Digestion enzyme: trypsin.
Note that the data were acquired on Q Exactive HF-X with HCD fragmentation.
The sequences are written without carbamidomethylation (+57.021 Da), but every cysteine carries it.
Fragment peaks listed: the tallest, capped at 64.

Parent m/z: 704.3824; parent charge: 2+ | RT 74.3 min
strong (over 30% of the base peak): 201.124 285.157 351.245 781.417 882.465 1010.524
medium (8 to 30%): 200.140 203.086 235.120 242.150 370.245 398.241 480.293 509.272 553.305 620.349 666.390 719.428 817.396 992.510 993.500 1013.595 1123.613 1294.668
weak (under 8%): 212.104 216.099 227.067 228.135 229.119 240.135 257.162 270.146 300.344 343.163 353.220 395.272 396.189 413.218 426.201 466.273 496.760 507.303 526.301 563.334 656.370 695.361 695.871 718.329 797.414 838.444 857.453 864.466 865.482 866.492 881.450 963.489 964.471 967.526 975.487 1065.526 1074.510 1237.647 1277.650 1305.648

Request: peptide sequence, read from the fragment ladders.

The precursor sits at m/z 704.3824 with charge 2+, so the neutral mass is 1406.750 Da.

From a start of water plus a proton (19.018), the y ions read from the C-terminal end:
y ion 351.245: +332.227 = a stretch of undetermined residues
y ion 466.273: +115.028 = D
y ion 553.305: +87.032 = S
y ion 666.390: +113.085 = L/I
y ion 781.417: +115.027 = D
y ion 882.465: +101.048 = T
y ion 1010.524: +128.059 = Q
y ion 1123.613: +113.089 = L/I
y ion 1237.647: +114.034 = N
y ion 1294.668: +57.021 = G
Mass difference, last y ion to MH+: 113.09 = L/I

b series, N-terminal residue first, counted from a proton (1.007):
b ion 285.157: +284.150 = a mass that would fit Q + R
b ion 398.241: +113.084 = L/I
b ion 526.301: +128.060 = Q

Result: LGNLQTDLSD[332.227 Da], incomplete where a mass is shown. Read L as L or I.

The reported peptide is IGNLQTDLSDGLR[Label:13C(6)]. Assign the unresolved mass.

332.227 Da is GLR[Label:13C(6)], whose residues add up to 332.227.
Whole peptide: calculated 1406.746 Da, measured 1406.750.

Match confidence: 99%
Labelled peaks: {"200.140": "int(NL-CO)", "201.124": "int(LS)", "228.135": "int(NL)", "229.119": "int(DL)", "242.150": "int(LQ)", "257.162": "a3", "285.157": "b3", "351.245": "y3", "370.245": "a4", "398.241": "b4", "413.218": "int(GNLQ)", "466.273": "y4", "496.760": "y9-H2O^2+", "509.272": "b5-NH3", "526.301": "b5", "553.305": "y5", "666.390": "y6", "695.871": "precursor-NH3^2+", "781.417": "y7", "882.465": "y8", "992.510": "y9-H2O", "993.500": "y9-NH3", "1010.524": "y9", "1123.613": "y10", "1237.647": "y11", "1277.650": "y12-NH3", "1294.668": "y12"}